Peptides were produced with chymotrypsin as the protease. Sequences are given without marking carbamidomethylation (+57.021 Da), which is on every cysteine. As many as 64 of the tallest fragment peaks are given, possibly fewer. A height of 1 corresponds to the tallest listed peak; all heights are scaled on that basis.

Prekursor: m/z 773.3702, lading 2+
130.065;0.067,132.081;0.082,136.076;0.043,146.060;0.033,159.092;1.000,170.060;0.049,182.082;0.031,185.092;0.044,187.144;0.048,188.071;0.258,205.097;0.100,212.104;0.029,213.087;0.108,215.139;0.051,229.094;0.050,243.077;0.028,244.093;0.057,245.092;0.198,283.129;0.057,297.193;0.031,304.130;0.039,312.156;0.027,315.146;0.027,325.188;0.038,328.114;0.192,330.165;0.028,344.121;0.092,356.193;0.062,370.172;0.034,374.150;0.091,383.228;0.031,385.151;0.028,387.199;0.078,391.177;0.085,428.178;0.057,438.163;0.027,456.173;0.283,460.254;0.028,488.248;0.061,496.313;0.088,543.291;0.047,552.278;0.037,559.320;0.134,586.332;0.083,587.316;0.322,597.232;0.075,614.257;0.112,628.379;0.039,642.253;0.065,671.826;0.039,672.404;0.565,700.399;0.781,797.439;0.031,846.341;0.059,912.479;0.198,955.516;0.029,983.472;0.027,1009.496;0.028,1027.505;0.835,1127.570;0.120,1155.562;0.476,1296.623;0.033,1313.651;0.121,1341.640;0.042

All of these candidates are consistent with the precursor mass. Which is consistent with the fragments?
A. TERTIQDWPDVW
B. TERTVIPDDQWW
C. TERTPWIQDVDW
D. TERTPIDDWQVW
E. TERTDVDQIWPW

B - TERTVIPDDQWW.

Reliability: confident
Identified fragments:
159.092 W immonium
205.097 y1
213.087 b2-18
244.093 internal DQ
315.146 internal QW
328.114 internal PDD
370.172 b3-17
387.199 b3
391.177 y2
456.173 internal PDDQ
460.254 a4
488.248 b4
559.320 a5
587.316 b5
642.253 internal PDDQW
672.404 a6
700.399 b6
846.341 y6
912.479 b8
1009.496 b9-18
1027.505 b9
1127.570 a10
1155.562 b10
1313.651 a11
1341.640 b11